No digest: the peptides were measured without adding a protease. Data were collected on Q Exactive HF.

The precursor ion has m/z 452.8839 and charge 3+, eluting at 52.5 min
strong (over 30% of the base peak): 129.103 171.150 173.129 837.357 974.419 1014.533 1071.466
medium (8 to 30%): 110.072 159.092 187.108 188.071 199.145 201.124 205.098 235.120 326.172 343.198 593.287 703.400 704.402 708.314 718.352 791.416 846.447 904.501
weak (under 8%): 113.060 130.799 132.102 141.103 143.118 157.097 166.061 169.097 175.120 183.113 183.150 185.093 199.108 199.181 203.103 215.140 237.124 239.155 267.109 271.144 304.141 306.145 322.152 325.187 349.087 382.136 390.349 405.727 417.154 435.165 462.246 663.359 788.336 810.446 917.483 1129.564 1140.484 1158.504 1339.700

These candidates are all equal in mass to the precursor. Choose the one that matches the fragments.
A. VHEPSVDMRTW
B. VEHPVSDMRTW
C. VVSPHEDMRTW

Selected: C, VVSPHEDMRTW.

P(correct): 0.99
Fragment ions:
ion	m/z
imm H	110.07
internal-SP-CO	157.10
imm W	159.09
internal-VS-H2O	169.10
a2	171.15
internal-SP	185.09
internal-VS	187.11
b2	199.15
y1	205.10
internal-PH	235.12
internal-HE	267.11
internal-SPH-H2O	304.14
y2	306.15
internal-SPH	322.15
internal-HED	382.14
y3	462.25
y4	593.29
y5	708.31
y6	837.36
y7	974.42
y8	1071.47
y9-H2O	1140.48
y9	1158.50
Another precursor seems to contribute: KVDPAKDRELW (3+, m/z 452.91): b3 343.20, y5 718.35, y6 846.45, y7 917.48, y8 1014.53, y9 1129.56